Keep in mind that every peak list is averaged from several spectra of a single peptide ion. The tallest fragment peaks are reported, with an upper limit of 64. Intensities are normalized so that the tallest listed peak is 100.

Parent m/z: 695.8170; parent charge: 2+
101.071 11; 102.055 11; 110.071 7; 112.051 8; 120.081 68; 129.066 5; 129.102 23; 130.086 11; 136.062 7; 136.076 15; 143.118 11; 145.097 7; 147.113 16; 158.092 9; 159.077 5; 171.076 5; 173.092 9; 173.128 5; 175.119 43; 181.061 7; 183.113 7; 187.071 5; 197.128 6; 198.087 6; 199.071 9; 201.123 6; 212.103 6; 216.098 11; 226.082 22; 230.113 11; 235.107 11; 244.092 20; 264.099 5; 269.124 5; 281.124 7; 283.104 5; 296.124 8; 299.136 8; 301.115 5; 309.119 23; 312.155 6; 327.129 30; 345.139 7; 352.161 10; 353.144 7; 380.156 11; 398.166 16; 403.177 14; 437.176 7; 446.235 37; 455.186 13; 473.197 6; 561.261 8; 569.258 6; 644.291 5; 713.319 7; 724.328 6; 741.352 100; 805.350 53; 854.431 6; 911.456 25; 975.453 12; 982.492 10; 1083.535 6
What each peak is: 102.055 (a1), 158.092 (y1-NH3), 175.119 (y1), 212.103 (internal-TAG-H2O), 216.098 (a2), 226.082 (b2-H2O), 230.113 (internal-TAG), 244.092 (b2), 327.129 (b3-H2O), 345.139 (b3), 398.166 (b4-H2O), 403.177 (y7++), 446.235 (y4), 455.186 (b5-H2O), 473.197 (b5), 561.261 (y5), 569.258 (b6-NH3), 644.291 (y6-CH4SO), 741.352 (y7-CH4SO), 805.350 (y7), 854.431 (y8-CH4SO), 911.456 (y9-CH4SO), 975.453 (y9), 982.492 (y10-CH4SO), 1083.535 (y11-CH4SO)
Match: ENTAGIPM[Oxidation]DAAER (99%)
Mods: oxidation on M8
Chemical formula: C55H91N17O23S
Theoretical neutral mass: 1389.6194 Da
Matched intensity: 55%
Backbone bonds with an ion: 8 of 12
Order not fixed by the main ion series: E1-N2, P7-M8, A10-E12

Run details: Species sampled: Escherichia coli. Tandem mass spectra were obtained by HCD.